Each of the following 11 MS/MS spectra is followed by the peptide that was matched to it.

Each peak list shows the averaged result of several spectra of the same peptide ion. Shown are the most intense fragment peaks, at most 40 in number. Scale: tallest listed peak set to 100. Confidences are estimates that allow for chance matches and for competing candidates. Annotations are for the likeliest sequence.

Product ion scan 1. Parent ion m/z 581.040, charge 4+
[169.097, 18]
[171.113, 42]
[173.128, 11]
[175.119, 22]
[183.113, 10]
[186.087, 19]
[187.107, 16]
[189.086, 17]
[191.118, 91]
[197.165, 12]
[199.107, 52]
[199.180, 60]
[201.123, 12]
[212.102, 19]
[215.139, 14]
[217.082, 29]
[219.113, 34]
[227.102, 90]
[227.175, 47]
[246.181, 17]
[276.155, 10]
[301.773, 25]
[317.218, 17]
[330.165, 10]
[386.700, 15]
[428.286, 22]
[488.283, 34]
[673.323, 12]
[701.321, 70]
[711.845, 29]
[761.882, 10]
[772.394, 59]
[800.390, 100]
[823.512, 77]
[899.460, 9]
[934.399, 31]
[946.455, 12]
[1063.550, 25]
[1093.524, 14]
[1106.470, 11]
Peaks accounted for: 800.390 is b8 | 701.321 is b7 | 772.394 is a8 | 171.113 is b2 | 711.845 is y12^2 | 317.218 is y3 | 246.181 is y2 | 1093.524 is y9 | 673.323 is a7 | 946.455 is y8 | 330.165 is int(SEL) | 899.460 is b9
First choice: GLDRDSGVVSELFDERNDAVK, 0.90
Backbone bonds with an ion: 8 of 20; Protein match: Phosphoenolpyruvate synthase (ppsA, P23538); Order not shown by the fragments: G1-L2, D3-G7, S10-L12, D14-D18, V20-K21

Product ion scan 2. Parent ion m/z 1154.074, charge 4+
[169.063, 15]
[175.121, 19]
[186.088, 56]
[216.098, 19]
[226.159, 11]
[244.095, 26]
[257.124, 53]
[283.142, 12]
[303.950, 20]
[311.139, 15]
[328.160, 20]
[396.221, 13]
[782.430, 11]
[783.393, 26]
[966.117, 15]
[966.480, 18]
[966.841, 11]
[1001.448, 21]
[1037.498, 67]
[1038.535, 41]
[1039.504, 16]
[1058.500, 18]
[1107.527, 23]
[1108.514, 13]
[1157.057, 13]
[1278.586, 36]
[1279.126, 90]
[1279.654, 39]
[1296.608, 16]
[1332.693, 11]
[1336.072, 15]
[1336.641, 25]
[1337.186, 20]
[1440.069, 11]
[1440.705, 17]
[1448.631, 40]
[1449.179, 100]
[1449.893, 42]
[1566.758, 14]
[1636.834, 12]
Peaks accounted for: 1037.498 is y9 | 186.088 is b2 | 257.124 is b3 | 1278.586 is y12-18 | 783.393 is y14^2 | 1107.527 is y20^2 | 1001.448 is y18^2 | 328.160 is b4 | 175.121 is y1 | 966.480 is y8 | 1296.608 is y12 | 311.139 is b4-17 | 169.063 is b2-17 | 966.117 is y27^3 | 1157.057 is y21^2
First choice: GQAALDQLYSQLSNLDPKDGSVVVLGYTDRIGSDAYNQGLSER, 0.90
Backbone bonds with an ion: 12 of 42; Protein match: Outer membrane protein A (ompA, P0A910); Order not shown by the fragments: G1-Q2, L5-D16, P17-V22, V24-L25, G26-D29, R30-I31, G32-D34, Y36-E42

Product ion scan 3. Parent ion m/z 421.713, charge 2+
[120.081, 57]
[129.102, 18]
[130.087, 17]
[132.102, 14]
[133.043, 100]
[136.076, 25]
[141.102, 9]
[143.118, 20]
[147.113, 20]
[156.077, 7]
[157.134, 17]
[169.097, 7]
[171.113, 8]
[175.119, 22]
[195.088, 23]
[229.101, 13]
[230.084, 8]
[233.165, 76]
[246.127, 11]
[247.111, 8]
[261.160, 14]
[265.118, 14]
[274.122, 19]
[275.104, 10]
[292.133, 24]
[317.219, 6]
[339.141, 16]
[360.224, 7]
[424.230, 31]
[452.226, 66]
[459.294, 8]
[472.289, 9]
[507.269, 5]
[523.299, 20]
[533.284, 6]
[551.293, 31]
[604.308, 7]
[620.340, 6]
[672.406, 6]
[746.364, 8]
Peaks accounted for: 133.043 is imm. C(cam) | 452.226 is b5 | 551.293 is b6 | 424.230 is a5 | 292.133 is y2 | 195.088 is b2 | 523.299 is a6 | 274.122 is y2-18 | 339.141 is b4 | 132.102 is y1 | 533.284 is b6-18
First choice: HGSGIVC(cam)L, 0.99
Backbone bonds with an ion: 5 of 7; Protein match: 3,4-dihydroxy-2-butanone 4-phosphate synthase (ribB, P0A7J0); Order not shown by the fragments: H1-G2, S3-G4

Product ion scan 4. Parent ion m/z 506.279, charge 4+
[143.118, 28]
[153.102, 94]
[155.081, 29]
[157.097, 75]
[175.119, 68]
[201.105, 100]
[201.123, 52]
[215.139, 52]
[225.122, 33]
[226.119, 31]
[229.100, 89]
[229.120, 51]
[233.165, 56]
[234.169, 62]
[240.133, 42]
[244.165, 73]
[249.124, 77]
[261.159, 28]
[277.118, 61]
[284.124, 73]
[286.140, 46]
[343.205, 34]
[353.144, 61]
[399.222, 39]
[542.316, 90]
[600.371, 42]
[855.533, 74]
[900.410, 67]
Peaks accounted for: 542.316 is y10^2 | 157.097 is b2 | 855.533 is y8 | 244.165 is y2 | 284.124 is int(PGE) | 286.140 is b3 | 600.371 is y5 | 399.222 is b4 | 226.119 is int(APG)
First choice: GVELAPGESVPMVGVVEKPK, 0.90
Backbone bonds with an ion: 7 of 19; Protein match: UTP--glucose-1-phosphate uridylyltransferase (galU, P0AEP3); Order not shown by the fragments: G1-V2, A5-V10, P11-M12, V13-V15, V16-K18, P19-K20

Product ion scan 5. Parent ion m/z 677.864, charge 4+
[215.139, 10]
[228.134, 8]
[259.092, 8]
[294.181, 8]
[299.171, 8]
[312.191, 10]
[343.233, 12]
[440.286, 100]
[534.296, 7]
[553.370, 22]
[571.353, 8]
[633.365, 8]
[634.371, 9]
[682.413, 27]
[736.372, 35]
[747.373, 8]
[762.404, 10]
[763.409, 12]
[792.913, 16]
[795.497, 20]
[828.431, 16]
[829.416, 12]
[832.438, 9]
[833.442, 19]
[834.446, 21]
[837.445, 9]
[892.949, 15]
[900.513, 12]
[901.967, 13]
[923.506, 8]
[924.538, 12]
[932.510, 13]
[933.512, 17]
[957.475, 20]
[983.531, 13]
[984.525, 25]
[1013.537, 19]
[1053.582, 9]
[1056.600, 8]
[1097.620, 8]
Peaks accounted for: 440.286 is y4 | 736.372 is b14^2 | 682.413 is y6 | 553.370 is y5 | 795.497 is y7 | 957.475 is b18^2 | 792.913 is b15^2 | 828.431 is b16^2 | 892.949 is b17^2 | 343.233 is y3 | 924.538 is y8 | 1053.582 is y9 | 294.181 is int(PPV) | 259.092 is int(EE)
First choice: GKSLDEAQAIKNTDIAEELELPPVK, 0.90
Backbone bonds with an ion: 9 of 24; Protein match: Iron-sulfur cluster assembly scaffold protein IscU (iscU, P0ACD4); Order not shown by the fragments: G1-D14, P23-K25

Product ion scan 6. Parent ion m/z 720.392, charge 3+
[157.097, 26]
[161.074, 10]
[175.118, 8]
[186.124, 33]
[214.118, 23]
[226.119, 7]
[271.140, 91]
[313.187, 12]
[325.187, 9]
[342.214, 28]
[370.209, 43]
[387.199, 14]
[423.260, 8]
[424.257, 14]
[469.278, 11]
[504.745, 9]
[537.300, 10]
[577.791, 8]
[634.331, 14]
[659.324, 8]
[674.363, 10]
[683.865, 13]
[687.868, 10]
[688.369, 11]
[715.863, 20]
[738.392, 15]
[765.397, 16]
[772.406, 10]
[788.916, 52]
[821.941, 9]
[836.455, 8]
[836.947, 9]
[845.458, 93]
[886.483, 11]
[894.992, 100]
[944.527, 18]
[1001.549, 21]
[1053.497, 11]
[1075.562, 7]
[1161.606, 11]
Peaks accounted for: 894.992 is y16^2 | 845.458 is y15^2 | 788.916 is y14^2 | 157.097 is b2 | 944.527 is y17^2 | 738.392 is y13^2 | 1161.606 is y10 | 688.369 is y12^2 M+1 | 886.483 is y16-17^2 | 674.363 is y5 | 537.300 is y4 | 687.868 is y12^2 | 836.947 is y15-17^2 | 836.455 is y15-18^2 | 423.260 is y3
First choice: GVN(deam)VVLTTGRPYAGVHNYLK, 0.99
Backbone bonds with an ion: 11 of 19; Protein match: Sugar phosphatase YidA (yidA, P0A8Y5); Order not shown by the fragments: G1-V2, G9-R10, P11-V15, Y18-K20

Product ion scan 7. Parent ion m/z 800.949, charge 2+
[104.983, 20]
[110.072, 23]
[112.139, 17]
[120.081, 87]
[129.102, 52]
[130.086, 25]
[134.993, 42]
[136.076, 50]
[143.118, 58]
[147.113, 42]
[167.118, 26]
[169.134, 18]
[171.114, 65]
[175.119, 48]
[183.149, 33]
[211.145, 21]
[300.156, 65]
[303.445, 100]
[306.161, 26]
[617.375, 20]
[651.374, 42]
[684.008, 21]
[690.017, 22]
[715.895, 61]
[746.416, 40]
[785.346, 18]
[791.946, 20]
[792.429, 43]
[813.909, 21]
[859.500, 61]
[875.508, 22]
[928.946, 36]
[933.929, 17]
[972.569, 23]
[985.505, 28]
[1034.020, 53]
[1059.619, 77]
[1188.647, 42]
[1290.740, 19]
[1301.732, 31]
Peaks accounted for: 1059.619 is y9 | 171.114 is b2 | 300.156 is b3 | 859.500 is y7 | 715.895 is y12^2 | 143.118 is a2 | 175.119 is y1 | 792.429 is parent-17^2 | 1188.647 is y10 | 651.374 is y11^2 | 746.416 is y6 | 1301.732 is y11 | 617.375 is y5 | 791.946 is parent-18^2
First choice: GIELESLLEKLNSR, 0.99
Backbone bonds with an ion: 8 of 13; Order not shown by the fragments: G1-I2, S6-L7, K10-S13

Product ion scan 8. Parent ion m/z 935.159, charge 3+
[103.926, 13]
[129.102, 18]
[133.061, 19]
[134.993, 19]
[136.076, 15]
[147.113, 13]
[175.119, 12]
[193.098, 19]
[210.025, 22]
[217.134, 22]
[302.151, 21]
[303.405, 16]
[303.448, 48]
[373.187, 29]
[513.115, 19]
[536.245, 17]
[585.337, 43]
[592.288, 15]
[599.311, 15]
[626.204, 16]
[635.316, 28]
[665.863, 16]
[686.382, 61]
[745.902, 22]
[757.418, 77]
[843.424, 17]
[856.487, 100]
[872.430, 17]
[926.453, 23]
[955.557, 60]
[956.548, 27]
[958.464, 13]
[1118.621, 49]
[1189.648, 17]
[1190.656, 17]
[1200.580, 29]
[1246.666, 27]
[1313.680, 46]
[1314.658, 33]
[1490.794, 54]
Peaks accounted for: 856.487 is y8 | 757.418 is y7 | 686.382 is y6 | 955.557 is y9 | 1490.794 is y14 | 1118.621 is y10 | 1313.680 is b13 | 585.337 is y5 | 1200.580 is b12 | 373.187 is int(PFGA) | 635.316 is int(PFGAYV) | 956.548 is y9 M+1 | 1246.666 is y12 | 745.902 is y14^2 | 302.151 is int(PFG) | 843.424 is b17^2 | 1190.656 is y11 M+1 | 1189.648 is y11 | 536.245 is int(PFGAY) | 136.076 is imm. Y | 592.288 is b12-17^2 | 599.311 is b6 | 958.464 is b10 | 175.119 is y1
First choice: GQGEKVTGNSLELPFGAYVVATPEALR, 0.99
Backbone bonds with an ion: 13 of 26; Order not shown by the fragments: G1-V6, T7-S10, L11-E12, P14-F15, P23-L26

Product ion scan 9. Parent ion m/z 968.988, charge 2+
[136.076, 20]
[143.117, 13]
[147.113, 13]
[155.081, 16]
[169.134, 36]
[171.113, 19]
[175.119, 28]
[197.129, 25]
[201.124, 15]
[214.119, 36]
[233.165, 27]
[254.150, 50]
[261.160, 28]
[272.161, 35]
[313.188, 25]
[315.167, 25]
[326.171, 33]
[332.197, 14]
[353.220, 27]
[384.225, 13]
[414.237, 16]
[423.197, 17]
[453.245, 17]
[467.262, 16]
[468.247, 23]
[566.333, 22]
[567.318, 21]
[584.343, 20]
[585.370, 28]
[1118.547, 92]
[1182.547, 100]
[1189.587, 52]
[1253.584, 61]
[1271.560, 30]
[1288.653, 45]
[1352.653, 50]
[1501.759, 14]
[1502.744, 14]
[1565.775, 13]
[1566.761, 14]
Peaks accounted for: 1182.547 is y10 | 1118.547 is y10-64 | 1253.584 is y11 | 1189.587 is y11-64 | 1352.653 is y12 | 254.150 is b3-18 | 1288.653 is y12-64 | 272.161 is b3 | 175.119 is y1 | 353.220 is b4-18 | 468.247 is b5-18 | 567.318 is b6-18 | 171.113 is b2 | 1566.761 is y14 | 1502.744 is y14-64 | 143.117 is a2
First choice: GITVN(deam)VVAPGFIETDM(ox)TR, 0.90
Backbone bonds with an ion: 7 of 17; Protein match: 3-oxoacyl-[acyl-carrier-protein] reductase FabG (fabG, P0AEK2); Order not shown by the fragments: G1-I2, N5-V6, P9-T17

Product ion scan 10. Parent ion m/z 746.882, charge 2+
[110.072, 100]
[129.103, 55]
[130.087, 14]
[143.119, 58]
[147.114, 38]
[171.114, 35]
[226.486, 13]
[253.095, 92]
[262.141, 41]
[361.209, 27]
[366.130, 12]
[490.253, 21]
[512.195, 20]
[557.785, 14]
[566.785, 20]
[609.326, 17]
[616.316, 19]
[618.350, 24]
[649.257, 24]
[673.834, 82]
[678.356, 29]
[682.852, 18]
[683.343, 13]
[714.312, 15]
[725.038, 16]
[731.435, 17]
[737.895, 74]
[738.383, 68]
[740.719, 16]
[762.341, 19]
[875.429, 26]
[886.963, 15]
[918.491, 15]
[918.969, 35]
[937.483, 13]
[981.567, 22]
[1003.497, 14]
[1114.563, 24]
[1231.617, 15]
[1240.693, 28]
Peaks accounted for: 110.072 is imm. H | 253.095 is b2 | 673.834 is b11^2 | 738.383 is parent-17^2 | 129.103 is y1-18 | 262.141 is y2 | 147.114 is y1 | 678.356 is y11^2 | 1240.693 is y10 | 361.209 is y3 | 875.429 is b7 | 618.350 is y5 | 649.257 is b5 | 1114.563 is b9-18 | 981.567 is y8 | 490.253 is y4 | 566.785 is b9^2 | 512.195 is b4 | 616.316 is b10^2 | 762.341 is b6 | 731.435 is y6 | 557.785 is b9-18^2 | 130.087 is y1-17 | 366.130 is b3-18
First choice: HDMQHLLKEVDK, 0.99
Backbone bonds with an ion: 10 of 11; Protein match: UPF0227 protein YcfP (ycfP, P0A8E1); Order not shown by the fragments: M3-Q4

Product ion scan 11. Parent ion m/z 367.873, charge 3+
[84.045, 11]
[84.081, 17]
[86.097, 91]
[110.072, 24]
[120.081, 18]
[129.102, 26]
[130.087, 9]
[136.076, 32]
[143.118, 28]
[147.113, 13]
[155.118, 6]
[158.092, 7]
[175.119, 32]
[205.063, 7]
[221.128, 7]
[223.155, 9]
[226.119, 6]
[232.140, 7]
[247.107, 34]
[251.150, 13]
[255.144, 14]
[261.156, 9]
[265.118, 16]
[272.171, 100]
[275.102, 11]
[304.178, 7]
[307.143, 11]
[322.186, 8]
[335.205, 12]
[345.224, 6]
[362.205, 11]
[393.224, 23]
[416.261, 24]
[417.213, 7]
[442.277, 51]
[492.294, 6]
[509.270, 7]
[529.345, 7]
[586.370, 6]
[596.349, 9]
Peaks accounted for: 86.097 is imm. L/I | 129.102 is y1-18 | 110.072 is imm. H | 393.224 is b4 | 120.081 is imm. F | 84.081 is imm. K-17 | 255.144 is y4^2 | 147.113 is y1 | 251.150 is b2 | 362.205 is y3 | 261.156 is y2 | 223.155 is a2 | 130.087 is y1-17 | 322.186 is b3 | 509.270 is y4 | 304.178 is b3-18 | 492.294 is b5
First choice: HIAAVTFTNK, 0.99
Backbone bonds with an ion: 8 of 9; Protein match: ATP-dependent DNA helicase Rep (rep, P09980); Order not shown by the fragments: H1-I2

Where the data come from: Taxonomy: Escherichia coli. The fragments were produced by HCD.